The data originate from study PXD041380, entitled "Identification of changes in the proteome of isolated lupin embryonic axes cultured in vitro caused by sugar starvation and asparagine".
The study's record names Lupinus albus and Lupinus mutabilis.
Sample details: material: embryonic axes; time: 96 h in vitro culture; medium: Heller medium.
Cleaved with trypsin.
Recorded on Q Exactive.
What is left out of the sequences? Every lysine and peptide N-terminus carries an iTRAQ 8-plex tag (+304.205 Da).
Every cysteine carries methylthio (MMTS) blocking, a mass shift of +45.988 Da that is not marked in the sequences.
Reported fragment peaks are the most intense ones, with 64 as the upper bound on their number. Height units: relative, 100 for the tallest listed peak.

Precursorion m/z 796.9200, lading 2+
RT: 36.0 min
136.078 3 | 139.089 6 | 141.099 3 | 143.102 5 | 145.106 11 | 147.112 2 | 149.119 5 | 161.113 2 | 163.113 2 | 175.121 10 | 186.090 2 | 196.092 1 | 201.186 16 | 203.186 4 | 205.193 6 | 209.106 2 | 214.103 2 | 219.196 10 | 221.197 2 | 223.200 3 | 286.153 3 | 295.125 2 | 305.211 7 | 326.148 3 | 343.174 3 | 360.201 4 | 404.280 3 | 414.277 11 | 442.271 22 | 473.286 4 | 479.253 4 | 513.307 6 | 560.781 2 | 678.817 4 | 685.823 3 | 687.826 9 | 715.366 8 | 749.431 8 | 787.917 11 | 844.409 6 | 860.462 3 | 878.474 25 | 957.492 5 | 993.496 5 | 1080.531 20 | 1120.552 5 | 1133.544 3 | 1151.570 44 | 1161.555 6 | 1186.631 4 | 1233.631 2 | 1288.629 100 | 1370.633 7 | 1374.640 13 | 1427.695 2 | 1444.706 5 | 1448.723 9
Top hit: HASDELYLGQR - 0.65; else HASDEIYLGQR - 0.30
These differ only by I and L, which have the same mass.
Explained peaks, taking the likeliest candidate: y10 at 1151.570; y7 at 878.474; b1 at 442.271; y9 at 1080.531; a1 at 414.277; prec-H2O^2 at 787.917; y1 at 175.121; y6 at 749.431; b4 at 715.366; intact tag at 305.211; b2 at 513.307; b5 at 844.409; b6 at 957.492; b7 at 1120.552; y8 at 993.496; y3 at 360.201; b6^2 at 479.253; y4 at 473.286; y10-H2O at 1133.544; immonium Y at 136.078; y7-H2O at 860.462; y3-NH3 at 343.174; y2-NH3 at 286.153; b8 at 1233.631; b7^2 at 560.781